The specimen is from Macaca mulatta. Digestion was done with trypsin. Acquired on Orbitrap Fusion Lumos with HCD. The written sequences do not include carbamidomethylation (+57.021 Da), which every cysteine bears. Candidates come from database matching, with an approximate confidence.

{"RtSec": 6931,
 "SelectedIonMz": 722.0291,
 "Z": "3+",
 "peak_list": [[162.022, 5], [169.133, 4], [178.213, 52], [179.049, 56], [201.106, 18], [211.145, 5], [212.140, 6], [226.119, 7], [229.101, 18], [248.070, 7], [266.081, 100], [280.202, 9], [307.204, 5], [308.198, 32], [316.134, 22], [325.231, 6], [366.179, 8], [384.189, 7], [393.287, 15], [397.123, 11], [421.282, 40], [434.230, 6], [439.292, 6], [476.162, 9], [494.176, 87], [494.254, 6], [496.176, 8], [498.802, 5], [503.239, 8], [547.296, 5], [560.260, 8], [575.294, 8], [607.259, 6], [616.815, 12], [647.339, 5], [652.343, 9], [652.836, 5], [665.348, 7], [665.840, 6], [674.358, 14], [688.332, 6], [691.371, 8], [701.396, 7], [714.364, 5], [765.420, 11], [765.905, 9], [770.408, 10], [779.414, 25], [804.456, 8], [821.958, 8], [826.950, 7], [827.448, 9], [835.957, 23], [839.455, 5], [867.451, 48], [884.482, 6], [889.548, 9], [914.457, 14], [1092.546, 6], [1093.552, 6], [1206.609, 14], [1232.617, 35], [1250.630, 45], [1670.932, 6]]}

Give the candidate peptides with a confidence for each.
DHLHGPPLPQGTPPLLPMSC
How sure: 99%

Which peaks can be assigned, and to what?
y1 179.049, y2 266.081, y3 397.123, y4 494.176, y5 607.259, y8 914.457, b3 366.179, b4 503.239, b5 560.260, b8 867.451, b8^2 434.230, b11^2 575.294, b12 1250.630, b15^2 779.414, b16^2 835.957, b17^2 884.482, y2-H2O 248.070, y4-H2O 476.162, b12-H2O 1232.617, b12-H2O^2 616.815, b13-H2O^2 665.348, b13-NH3^2 665.840, b14-NH3^2 714.364, b15-H2O^2 770.408, b16-H2O^2 826.950, b16-NH3^2 827.448, a8 839.455, PM-CO internal 201.106, PL internal 211.145, PQ internal 226.119, PM internal 229.101, PPL internal 308.198, PMS internal 316.134, PQGT internal 384.189, PPLL internal 421.282

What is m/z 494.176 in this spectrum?
m/z 494.176: y4, the last 4 residues (PMSC), charge 1+.

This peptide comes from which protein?
Histidine-rich glycoprotein (HRG, F6ZZL9), residues 306 to 325; number of other genes with the same peptide: 1.

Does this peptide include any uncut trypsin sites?
The peptide contains none.

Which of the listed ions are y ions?
y1, y2, y3, y4, y5 and y8.